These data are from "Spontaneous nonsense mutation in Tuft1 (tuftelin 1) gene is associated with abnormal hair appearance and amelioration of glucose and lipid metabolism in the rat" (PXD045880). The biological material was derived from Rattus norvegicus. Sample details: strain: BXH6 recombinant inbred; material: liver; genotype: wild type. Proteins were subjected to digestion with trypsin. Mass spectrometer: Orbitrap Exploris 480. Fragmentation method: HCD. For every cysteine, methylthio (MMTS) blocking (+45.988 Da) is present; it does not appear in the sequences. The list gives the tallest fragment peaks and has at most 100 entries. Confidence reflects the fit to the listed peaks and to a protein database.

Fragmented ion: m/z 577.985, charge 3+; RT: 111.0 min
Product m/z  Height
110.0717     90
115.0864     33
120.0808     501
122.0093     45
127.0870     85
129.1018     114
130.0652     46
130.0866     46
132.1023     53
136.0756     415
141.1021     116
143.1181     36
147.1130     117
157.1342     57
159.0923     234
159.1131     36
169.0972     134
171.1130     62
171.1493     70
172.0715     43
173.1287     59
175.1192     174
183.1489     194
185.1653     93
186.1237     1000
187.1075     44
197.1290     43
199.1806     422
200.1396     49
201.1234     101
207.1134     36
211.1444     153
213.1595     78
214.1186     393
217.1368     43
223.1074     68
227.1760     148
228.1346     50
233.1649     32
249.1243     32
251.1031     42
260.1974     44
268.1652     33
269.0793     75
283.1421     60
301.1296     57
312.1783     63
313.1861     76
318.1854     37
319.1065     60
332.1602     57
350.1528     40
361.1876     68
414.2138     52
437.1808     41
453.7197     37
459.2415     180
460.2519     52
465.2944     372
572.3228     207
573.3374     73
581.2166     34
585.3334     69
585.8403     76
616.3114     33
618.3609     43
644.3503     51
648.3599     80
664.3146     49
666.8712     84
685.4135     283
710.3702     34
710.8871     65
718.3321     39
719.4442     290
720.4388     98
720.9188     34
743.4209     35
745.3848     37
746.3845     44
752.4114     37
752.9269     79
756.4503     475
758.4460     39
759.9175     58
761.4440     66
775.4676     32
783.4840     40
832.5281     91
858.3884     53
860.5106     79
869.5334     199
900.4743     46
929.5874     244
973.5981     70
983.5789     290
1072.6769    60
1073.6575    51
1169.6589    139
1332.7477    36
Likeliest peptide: NVVSYWNLALIFHR [99%]
Monoisotopic mass: 1730.9257 Da; Share of listed intensity explained: 57%; Cleavages seen: 12 of 13; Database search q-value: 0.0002; Neutral mass: 1730.933 Da
Peak labels:
- 110.0717: immonium H
- 120.0808: immonium F
- 136.0756: immonium Y
- 159.0923: immonium W
- 159.1131: internal VS-CO
- 169.0972: internal VS-H2O
- 175.1192: y1
- 186.1237: a2
- 187.1075: internal VS
- 199.1806: internal LI-CO
- 200.1396: internal NL-CO
- 214.1186: b2
- 223.1074: internal SY-CO
- 227.1760: internal LI
- 228.1346: internal NL
- 251.1031: internal SY
- 301.1296: internal WN
- 312.1783: y2
- 313.1861: b3
- 350.1528: internal YW
- 414.2138: internal WNL
- 437.1808: internal SYW
- 459.2415: y3
- 572.3228: y4
- 585.3334: y9(2+)
- 585.8403: y9(2+) M+1
- 666.8712: y10(2+)
- 685.4135: y5
- 710.3702: y11(2+)
- 756.4503: y6
- 759.9175: y12(2+)
- 869.5334: y7
- 983.5789: y8
- 1169.6589: y9